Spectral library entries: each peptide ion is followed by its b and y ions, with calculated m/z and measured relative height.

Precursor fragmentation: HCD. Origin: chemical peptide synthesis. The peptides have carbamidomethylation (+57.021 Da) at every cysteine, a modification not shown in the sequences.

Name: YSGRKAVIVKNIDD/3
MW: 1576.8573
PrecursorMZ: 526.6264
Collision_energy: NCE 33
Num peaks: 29
134.045 64 y1+
249.072 67 y2+
251.103 26 b2+
296.664 3 b5++
332.182 40 b6++
352.185 3 y6++
362.156 6 y3+
381.716 61 b7++
408.727 6 y7++
438.259 51 b8++
464.225 5 b4+
476.199 10 y4+
487.793 17 b9++
551.840 25 b10++
592.320 23 b5+
604.294 60 y5+
608.862 52 b11++
663.357 32 b6+
664.388 46 y12++
665.404 36 b12++
703.362 81 y6+
707.904 100 y13++
722.917 25 b13++
762.426 38 b7+
816.446 36 y7+
875.510 11 b8+
915.515 6 y8+
974.578 12 b9+
1102.673 3 b10+

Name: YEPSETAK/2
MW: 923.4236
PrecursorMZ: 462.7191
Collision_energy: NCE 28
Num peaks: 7
147.113 4 y1+
293.113 29 b2+
316.666 32 y6++
319.198 2 y3+
535.272 4 y5+
632.325 100 y6+
761.368 2 y7+

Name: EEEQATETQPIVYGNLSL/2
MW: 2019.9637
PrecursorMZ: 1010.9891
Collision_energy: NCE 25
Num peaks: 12
587.231 33 b5+
666.346 60 y6+
688.278 22 b6+
765.414 23 y7+
817.321 17 b7+
918.369 15 b8+
975.551 100 y9+
1046.427 42 b9+
1103.609 12 y10+
1256.564 17 b11+
1355.633 12 b12+
1434.747 11 y13+

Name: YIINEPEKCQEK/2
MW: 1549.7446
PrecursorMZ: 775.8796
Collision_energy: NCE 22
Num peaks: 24
147.113 13 y1+
276.155 6 y2+
277.155 47 b2+
390.239 9 b3+
404.214 4 y3+
504.282 9 b4+
564.245 9 y4+
581.264 27 y9++
633.324 26 b5+
637.806 100 y10++
638.306 45 b10++
692.340 12 y5+
694.348 9 y11++
702.827 7 b11++
730.377 6 b6+
859.420 5 b7+
918.435 66 y7+
987.515 3 b8+
1047.478 14 y8+
1147.545 2 b9+
1161.521 23 y9+
1274.604 15 y10+
1275.604 12 b10+
1404.646 9 b11+

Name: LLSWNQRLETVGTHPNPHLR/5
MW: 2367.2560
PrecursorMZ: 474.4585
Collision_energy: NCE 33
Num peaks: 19
175.119 28 y1+
227.175 23 b2+
288.203 7 y2+
367.209 36 y6++
435.738 19 y7++
486.262 5 y8++
514.773 16 y9++
522.315 50 y4+
564.307 9 y10++
585.652 11 y15+++
614.831 16 y11++
623.666 77 y16+++
636.358 11 y5+
679.352 7 y12++
685.693 19 y17+++
714.703 22 y18+++
733.410 100 y6+
870.469 8 y7+
971.517 5 y8+

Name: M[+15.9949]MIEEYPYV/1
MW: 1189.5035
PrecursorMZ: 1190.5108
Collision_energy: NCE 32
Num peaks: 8
279.083 100 b2+
281.150 15 y2+
378.202 52 y3+
392.167 43 b3+
521.210 35 b4+
541.266 28 y4+
650.252 34 b5+
813.316 9 b6+

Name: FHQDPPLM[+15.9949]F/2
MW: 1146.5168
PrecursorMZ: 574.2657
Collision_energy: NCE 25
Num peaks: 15
166.086 28 y1+
285.135 17 b2+
313.122 67 y2+
361.666 32 b6++
413.193 6 b3+
418.208 27 b7++
426.206 4 y3+
491.726 86 b8++
523.258 8 y4+
528.220 47 b4+
620.311 29 y5+
625.273 19 b5+
722.326 3 b6+
835.410 100 b7+
982.445 21 b8+

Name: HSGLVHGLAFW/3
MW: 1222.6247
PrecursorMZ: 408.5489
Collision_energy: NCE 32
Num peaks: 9
205.097 15 y1+
225.098 6 b2+
316.169 43 b6++
344.680 100 b7++
395.204 5 b4+
401.222 29 b8++
436.741 16 b9++
494.272 21 b5+
688.353 7 b7+

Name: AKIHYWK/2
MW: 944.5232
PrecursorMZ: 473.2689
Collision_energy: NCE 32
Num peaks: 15
147.113 55 y1+
200.139 54 b2+
313.223 18 b3+
317.161 14 y4++
333.192 35 y2+
373.703 8 y5++
400.216 3 b6++
437.750 32 y6++
450.282 17 b4+
496.255 61 y3+
613.346 15 b5+
633.314 68 y4+
746.398 100 y5+
799.425 13 b6+
874.493 3 y6+